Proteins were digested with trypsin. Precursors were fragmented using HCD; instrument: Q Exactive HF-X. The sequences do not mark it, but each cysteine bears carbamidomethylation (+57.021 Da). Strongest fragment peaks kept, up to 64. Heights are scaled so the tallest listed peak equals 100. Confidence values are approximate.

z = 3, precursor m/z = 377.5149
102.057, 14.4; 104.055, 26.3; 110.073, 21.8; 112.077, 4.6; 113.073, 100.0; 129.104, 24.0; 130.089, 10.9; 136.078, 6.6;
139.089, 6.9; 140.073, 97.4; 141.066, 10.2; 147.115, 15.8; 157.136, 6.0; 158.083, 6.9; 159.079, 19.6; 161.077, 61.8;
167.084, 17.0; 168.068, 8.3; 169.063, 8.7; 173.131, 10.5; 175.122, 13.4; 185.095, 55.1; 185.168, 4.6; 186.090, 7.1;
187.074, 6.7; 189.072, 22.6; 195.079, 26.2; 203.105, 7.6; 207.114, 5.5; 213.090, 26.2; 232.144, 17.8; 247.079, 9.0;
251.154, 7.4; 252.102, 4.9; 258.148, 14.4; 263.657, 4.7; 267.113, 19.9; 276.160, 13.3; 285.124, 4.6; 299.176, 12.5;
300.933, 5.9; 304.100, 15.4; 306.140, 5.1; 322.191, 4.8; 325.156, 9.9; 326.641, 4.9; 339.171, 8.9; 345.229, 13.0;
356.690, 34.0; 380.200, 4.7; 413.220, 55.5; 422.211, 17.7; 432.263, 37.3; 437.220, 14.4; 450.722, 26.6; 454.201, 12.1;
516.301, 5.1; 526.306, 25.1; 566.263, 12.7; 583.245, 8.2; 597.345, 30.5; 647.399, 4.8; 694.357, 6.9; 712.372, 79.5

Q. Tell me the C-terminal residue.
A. K (lysine).

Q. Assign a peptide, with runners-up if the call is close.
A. ETGMDAIHEK, confident, 99%

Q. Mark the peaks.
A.
a1 102.057
imm M 104.055
imm H 110.073
y1-H2O 129.104
y1-NH3 130.089
y1 147.115
a2 203.105
y3^2+ 207.114
b2-H2O 213.090
y2-H2O 258.148
y4^2+ 263.657
y2 276.160
y5^2+ 299.176
int. GMD 304.100
int. AIH 322.191
y6^2+ 356.690
int. IHE 380.200
y3 413.220
y7^2+ 422.211
int. DAIH 437.220
y8^2+ 450.722
y4 526.306
y5 597.345
y6-H2O 694.357
y6 712.372

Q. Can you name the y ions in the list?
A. y1, y2, y3, y4, y5, y6, y7 and y8.

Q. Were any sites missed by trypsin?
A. No missed cleavages.

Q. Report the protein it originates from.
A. Farnesyl diphosphate synthase (CKN69_12615, A0A7Z8G3A2, Carnobacterium divergens), residues 234 to 243 (shared; other genes: 1).

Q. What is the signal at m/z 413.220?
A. That peak, m/z 413.220, is y3: the last 3 residues (HEK), charge 1+.